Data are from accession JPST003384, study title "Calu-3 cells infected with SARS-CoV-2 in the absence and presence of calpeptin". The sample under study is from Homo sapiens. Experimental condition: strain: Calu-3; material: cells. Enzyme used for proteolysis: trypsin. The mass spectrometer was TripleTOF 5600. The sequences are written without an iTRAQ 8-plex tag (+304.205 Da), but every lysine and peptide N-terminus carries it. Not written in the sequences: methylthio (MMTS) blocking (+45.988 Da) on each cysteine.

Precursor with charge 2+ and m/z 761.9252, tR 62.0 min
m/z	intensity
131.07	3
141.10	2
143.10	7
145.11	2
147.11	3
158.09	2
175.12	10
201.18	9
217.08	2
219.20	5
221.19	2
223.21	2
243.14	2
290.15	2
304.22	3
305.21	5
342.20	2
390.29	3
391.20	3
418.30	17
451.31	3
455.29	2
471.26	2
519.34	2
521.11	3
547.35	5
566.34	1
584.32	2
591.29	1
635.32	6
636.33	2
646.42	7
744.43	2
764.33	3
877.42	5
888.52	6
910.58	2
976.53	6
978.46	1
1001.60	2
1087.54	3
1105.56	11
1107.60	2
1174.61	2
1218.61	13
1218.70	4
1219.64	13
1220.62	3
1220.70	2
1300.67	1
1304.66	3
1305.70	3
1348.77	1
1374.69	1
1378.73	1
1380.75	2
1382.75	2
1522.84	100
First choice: IEVIEIMTDR, probability 99%
Modified residues: only the fixed ones; Formula: C59[13C]7H115N16[15N]O21S; Theoretical neutral mass: 1521.8379 Da; Backbone bonds with an ion: 6 of 9; Precursor neutral mass: 1521.836 Da
Fragment assignments: y1 175.12, int EVI 342.20, y3 391.20, b1 418.30, int VIEI 455.29, a2 519.34, y5 635.32, b3 646.42, b5 888.52, b6 1001.60, y9-H2O 1087.54, y9 1105.56, p 1522.84